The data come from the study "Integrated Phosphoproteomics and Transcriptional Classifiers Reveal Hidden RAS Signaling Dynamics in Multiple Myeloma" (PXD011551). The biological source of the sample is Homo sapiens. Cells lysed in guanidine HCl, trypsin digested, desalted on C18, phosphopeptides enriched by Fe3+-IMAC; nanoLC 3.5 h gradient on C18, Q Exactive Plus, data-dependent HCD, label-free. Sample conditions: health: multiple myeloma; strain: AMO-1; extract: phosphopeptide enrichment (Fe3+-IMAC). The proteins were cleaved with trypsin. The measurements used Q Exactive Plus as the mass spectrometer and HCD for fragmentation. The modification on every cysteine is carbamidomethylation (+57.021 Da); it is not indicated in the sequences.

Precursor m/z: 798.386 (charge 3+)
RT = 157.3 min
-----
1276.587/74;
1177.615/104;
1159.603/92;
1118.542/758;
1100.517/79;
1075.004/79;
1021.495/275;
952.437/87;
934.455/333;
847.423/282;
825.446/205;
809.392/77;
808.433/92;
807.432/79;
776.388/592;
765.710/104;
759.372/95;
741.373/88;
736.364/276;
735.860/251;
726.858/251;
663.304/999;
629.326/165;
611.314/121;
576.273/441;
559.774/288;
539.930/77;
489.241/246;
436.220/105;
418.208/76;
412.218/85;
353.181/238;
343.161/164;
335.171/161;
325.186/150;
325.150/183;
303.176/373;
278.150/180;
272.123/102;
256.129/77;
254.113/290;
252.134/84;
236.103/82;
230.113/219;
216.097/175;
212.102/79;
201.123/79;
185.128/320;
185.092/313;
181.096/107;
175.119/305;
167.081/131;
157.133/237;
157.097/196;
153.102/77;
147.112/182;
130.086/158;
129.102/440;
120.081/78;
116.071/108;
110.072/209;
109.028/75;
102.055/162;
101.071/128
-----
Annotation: 175.119 [y1 +R], 303.176 [y2 +Q], 489.241 [y4 +GE], 576.273 [y5 +S], 663.304 [y6 +S], 776.388 [y7 +L], 847.423 [y8 +A], 934.455 [y9 +S], 1021.495 [y10 +S], 1118.542 [y11 +P], 559.774 [y11^2], 735.860 [y15^2], 185.128 [b2 +IA], 629.326 [b6], 726.858 [y15-H2O^2], 611.314 [b6-H2O], 825.446 [b8-H3PO4], 1177.615 [b12-H3PO4], 157.133 [a2], 157.097 [int. PS-CO], 167.081 [int. PS-H2O], 185.092 [int. PS], 201.123 [int. LS], 212.102 [int. TQ-H2O], 216.097 [int. QS], 230.113 [int. TQ], 252.134 [int. PPG], 254.113 [int. PSS-H2O], 256.129 [int. PGT], 272.123 [int. PSS], 343.161 [int. GTPS], 353.181 [int. PPGT], 101.071 [immonium Q], 102.055 [immonium E], 736.364 [y15^2 isotope]
Ranked matches:
1. IATQSQIT[Phospho]PPGTPSSALSSGEQR	75%
2. IATQS[Phospho]QITPPGTPSSALSSGEQR	10%
3. IATQSQITPPGT[Phospho]PSSALSSGEQR	5%
Localization is not certain.
From protein: Spindle and centriole-associated protein 1 (SPICE1, Q8N0Z3)